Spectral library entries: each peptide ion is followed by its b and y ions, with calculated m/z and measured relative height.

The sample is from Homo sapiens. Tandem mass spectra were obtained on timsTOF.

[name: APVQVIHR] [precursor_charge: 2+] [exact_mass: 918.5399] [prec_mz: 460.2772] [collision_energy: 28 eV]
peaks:
<mz>268.166</mz><i>16</i> b3
<mz>312.178</mz><i>22</i> y2
<mz>396.224</mz><i>30</i> b4
<mz>425.262</mz><i>56</i> y3
<mz>495.293</mz><i>11</i> b5
<mz>524.330</mz><i>71</i> y4
<mz>608.377</mz><i>7</i> b6
<mz>652.389</mz><i>100</i> y5
<mz>745.436</mz><i>11</i> b7
<mz>751.457</mz><i>48</i> y6
<mz>848.510</mz><i>8</i> y7

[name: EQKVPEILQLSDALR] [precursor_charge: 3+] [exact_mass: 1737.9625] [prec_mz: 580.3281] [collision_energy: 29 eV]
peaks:
<mz>258.108</mz><i>60</i> b2
<mz>288.203</mz><i>29</i> y2
<mz>337.695</mz><i>34</i> y6++
<mz>359.240</mz><i>37</i> y3
<mz>386.203</mz><i>14</i> b3
<mz>401.725</mz><i>38</i> y7++
<mz>412.729</mz><i>44</i> b7++
<mz>458.267</mz><i>42</i> y8++
<mz>469.271</mz><i>75</i> b8++
<mz>474.267</mz><i>25</i> y4
<mz>485.272</mz><i>19</i> b4
<mz>533.301</mz><i>41</i> b9++
<mz>561.299</mz><i>74</i> y5
<mz>582.325</mz><i>23</i> b5
<mz>627.856</mz><i>39</i> y11++
<mz>674.383</mz><i>100</i> y6
<mz>677.390</mz><i>29</i> y12++
<mz>711.367</mz><i>29</i> b6
<mz>741.438</mz><i>23</i> y13++
<mz>802.442</mz><i>91</i> y7
<mz>805.467</mz><i>9</i> y14++
<mz>824.451</mz><i>37</i> b7
<mz>915.526</mz><i>11</i> y8
<mz>937.535</mz><i>14</i> b8
<mz>1028.610</mz><i>11</i> y9
<mz>1065.594</mz><i>15</i> b9

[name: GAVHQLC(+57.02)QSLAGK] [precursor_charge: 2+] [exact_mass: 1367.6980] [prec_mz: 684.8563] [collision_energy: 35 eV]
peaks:
<mz>204.134</mz><i>64</i> y2
<mz>275.171</mz><i>86</i> y3
<mz>365.193</mz><i>57</i> b4
<mz>388.255</mz><i>38</i> y4
<mz>475.287</mz><i>32</i> y5
<mz>493.252</mz><i>100</i> b5
<mz>603.346</mz><i>40</i> y6
<mz>606.336</mz><i>48</i> b6
<mz>763.377</mz><i>33</i> y7
<mz>766.366</mz><i>28</i> b7
<mz>876.461</mz><i>46</i> y8
<mz>894.425</mz><i>17</i> b8
<mz>981.457</mz><i>27</i> b9
<mz>1004.519</mz><i>67</i> y9
<mz>1094.541</mz><i>80</i> b10
<mz>1141.578</mz><i>19</i> y10
<mz>1165.578</mz><i>47</i> b11
<mz>1222.600</mz><i>18</i> b12
<mz>1240.647</mz><i>17</i> y11

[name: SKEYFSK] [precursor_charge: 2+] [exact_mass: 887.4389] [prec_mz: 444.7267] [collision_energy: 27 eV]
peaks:
<mz>216.134</mz><i>5</i> b2
<mz>234.145</mz><i>24</i> y2
<mz>345.177</mz><i>17</i> b3
<mz>381.213</mz><i>39</i> y3
<mz>508.240</mz><i>12</i> b4
<mz>544.277</mz><i>35</i> y4
<mz>655.309</mz><i>49</i> b5
<mz>673.319</mz><i>100</i> y5
<mz>742.341</mz><i>7</i> b6
<mz>801.414</mz><i>12</i> y6

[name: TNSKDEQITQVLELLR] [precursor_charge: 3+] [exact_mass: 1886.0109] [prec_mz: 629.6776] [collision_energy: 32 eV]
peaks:
<mz>288.203</mz><i>23</i> y2
<mz>401.287</mz><i>21</i> y3
<mz>431.225</mz><i>26</i> b4
<mz>486.298</mz><i>20</i> y8++
<mz>509.246</mz><i>38</i> b9++
<mz>530.330</mz><i>30</i> y4
<mz>546.252</mz><i>47</i> b5
<mz>643.414</mz><i>52</i> y5
<mz>675.294</mz><i>17</i> b6
<mz>679.352</mz><i>30</i> b12++
<mz>742.482</mz><i>100</i> y6
<mz>792.951</mz><i>23</i> y13++
<mz>803.353</mz><i>25</i> b7
<mz>836.467</mz><i>34</i> y14++
<mz>870.541</mz><i>37</i> y7
<mz>893.489</mz><i>30</i> y15++
<mz>916.437</mz><i>18</i> b8
<mz>971.588</mz><i>30</i> y8
<mz>1017.485</mz><i>17</i> b9
<mz>1084.672</mz><i>25</i> y9
<mz>1145.543</mz><i>31</i> b10
<mz>1244.612</mz><i>12</i> b11

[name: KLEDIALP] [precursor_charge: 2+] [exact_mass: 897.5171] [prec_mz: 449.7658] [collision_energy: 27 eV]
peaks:
<mz>371.229</mz><i>22</i> b3
<mz>486.256</mz><i>41</i> b4
<mz>599.340</mz><i>57</i> b5
<mz>670.377</mz><i>100</i> b6
<mz>783.461</mz><i>25</i> b7

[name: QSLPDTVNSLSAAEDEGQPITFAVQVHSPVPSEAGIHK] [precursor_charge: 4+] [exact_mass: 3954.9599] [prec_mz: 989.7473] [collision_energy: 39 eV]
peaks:
<mz>329.182</mz><i>44</i> b3
<mz>426.235</mz><i>20</i> b4
<mz>454.277</mz><i>50</i> y4
<mz>525.314</mz><i>49</i> y5
<mz>561.301</mz><i>100</i> y11++
<mz>642.309</mz><i>34</i> b6
<mz>741.378</mz><i>65</i> b7
<mz>741.389</mz><i>21</i> y7
<mz>838.442</mz><i>27</i> y8
<mz>855.421</mz><i>63</i> b8
<mz>901.981</mz><i>32</i> y17++
<mz>942.453</mz><i>22</i> b9
<mz>952.505</mz><i>56</i> y18++
<mz>1055.537</mz><i>69</i> b10
<mz>1057.573</mz><i>49</i> y20++
<mz>1121.595</mz><i>47</i> y11
<mz>1121.603</mz><i>39</i> y21++
<mz>1142.569</mz><i>47</i> b11
<mz>1150.113</mz><i>44</i> y22++
<mz>1214.635</mz><i>41</i> y23++
<mz>1272.148</mz><i>67</i> y24++
<mz>1284.643</mz><i>46</i> b13
<mz>1336.669</mz><i>19</i> y25++
<mz>1372.188</mz><i>44</i> y26++
<mz>1413.686</mz><i>36</i> b14
<mz>1451.223</mz><i>36</i> y28++
<mz>1551.281</mz><i>29</i> y30++

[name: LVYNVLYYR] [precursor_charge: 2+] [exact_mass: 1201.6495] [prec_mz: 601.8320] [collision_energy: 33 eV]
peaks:
<mz>338.182</mz><i>46</i> y2
<mz>376.223</mz><i>11</i> b3
<mz>490.266</mz><i>33</i> b4
<mz>501.246</mz><i>35</i> y3
<mz>614.330</mz><i>76</i> y4
<mz>713.398</mz><i>71</i> y5
<mz>827.441</mz><i>37</i> y6
<mz>990.504</mz><i>100</i> y7
<mz>1089.573</mz><i>30</i> y8

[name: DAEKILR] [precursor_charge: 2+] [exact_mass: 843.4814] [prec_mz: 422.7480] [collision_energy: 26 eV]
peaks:
<mz>288.203</mz><i>33</i> y2
<mz>316.114</mz><i>100</i> b3
<mz>401.287</mz><i>32</i> y3
<mz>529.382</mz><i>61</i> y4
<mz>658.425</mz><i>56</i> y5
<mz>670.377</mz><i>20</i> b6

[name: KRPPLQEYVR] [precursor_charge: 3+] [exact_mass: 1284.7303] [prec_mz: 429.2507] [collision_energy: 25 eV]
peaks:
<mz>285.203</mz><i>93</i> b2
<mz>437.251</mz><i>32</i> y3
<mz>452.748</mz><i>100</i> y7++
<mz>566.293</mz><i>69</i> y4
<mz>592.393</mz><i>92</i> b5
<mz>694.352</mz><i>69</i> y5
<mz>849.494</mz><i>40</i> b7
<mz>904.489</mz><i>71</i> y7

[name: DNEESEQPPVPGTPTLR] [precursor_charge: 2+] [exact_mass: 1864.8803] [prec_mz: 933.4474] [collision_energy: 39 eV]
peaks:
<mz>359.120</mz><i>42</i> b3
<mz>486.303</mz><i>47</i> y4
<mz>488.162</mz><i>42</i> b4
<mz>575.194</mz><i>29</i> b5
<mz>741.425</mz><i>100</i> y7
<mz>832.296</mz><i>28</i> b7
<mz>840.494</mz><i>48</i> y8
<mz>1034.599</mz><i>48</i> y10
<mz>1125.469</mz><i>23</i> b10

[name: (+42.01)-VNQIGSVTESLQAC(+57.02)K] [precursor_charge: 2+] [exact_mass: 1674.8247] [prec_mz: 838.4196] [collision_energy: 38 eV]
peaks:
<mz>256.129</mz><i>30</i> b2
<mz>307.143</mz><i>52</i> y2
<mz>378.181</mz><i>52</i> y3
<mz>384.188</mz><i>100</i> b3
<mz>497.272</mz><i>75</i> b4
<mz>506.239</mz><i>22</i> y4
<mz>554.293</mz><i>60</i> b5
<mz>619.323</mz><i>23</i> y5
<mz>641.325</mz><i>13</i> b6
<mz>706.355</mz><i>43</i> y6
<mz>740.394</mz><i>25</i> b7
<mz>835.398</mz><i>34</i> y7
<mz>841.441</mz><i>26</i> b8
<mz>936.445</mz><i>63</i> y8
<mz>970.484</mz><i>15</i> b9
<mz>1035.514</mz><i>37</i> y9
<mz>1057.516</mz><i>9</i> b10
<mz>1122.546</mz><i>12</i> y10
<mz>1179.567</mz><i>55</i> y11
<mz>1292.651</mz><i>32</i> y12
<mz>1298.659</mz><i>13</i> b12
<mz>1420.710</mz><i>33</i> y13